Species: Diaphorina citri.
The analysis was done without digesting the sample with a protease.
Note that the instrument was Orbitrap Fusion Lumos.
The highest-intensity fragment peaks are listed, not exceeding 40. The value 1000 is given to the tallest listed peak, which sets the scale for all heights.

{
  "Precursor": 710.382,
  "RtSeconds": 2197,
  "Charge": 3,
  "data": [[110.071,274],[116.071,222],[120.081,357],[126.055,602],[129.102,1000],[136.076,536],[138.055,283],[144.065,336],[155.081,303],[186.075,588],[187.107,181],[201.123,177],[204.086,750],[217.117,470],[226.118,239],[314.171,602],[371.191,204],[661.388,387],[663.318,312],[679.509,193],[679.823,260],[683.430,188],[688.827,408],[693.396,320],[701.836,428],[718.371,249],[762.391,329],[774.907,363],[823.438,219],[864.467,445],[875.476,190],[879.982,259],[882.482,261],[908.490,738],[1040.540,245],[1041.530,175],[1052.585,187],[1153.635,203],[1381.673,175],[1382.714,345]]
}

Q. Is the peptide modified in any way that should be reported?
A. No, nothing to report.

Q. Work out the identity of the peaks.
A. 908.490 is b18²⁺, 314.171 is y3, 217.117 is y2, 774.907 is b15²⁺, 762.391 is b8, 663.318 is b7, 110.071 is imm H, 879.982 is b17²⁺, 718.371 is b14²⁺, 226.118 is internal GAP, 823.438 is b16²⁺, 371.191 is y4, 1153.635 is y11, 875.476 is b9, 1052.585 is y10

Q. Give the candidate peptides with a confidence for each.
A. SGAPHNVVITTSDRLPIGPPT (prob. 99%)

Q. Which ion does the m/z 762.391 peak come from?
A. The m/z 762.391 peak is b8, meaning the first 8 residues (SGAPHNVV), charge 1+.

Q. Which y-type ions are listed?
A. y2, y3, y4, y10 and y11.

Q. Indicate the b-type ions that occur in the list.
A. b7, b8, b9, b14, b15, b16, b17 and b18.

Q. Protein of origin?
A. E3 SUMO-protein ligase RanBP2-like (LOC103510510, A0A3Q0IVQ6), residues 132 to 152.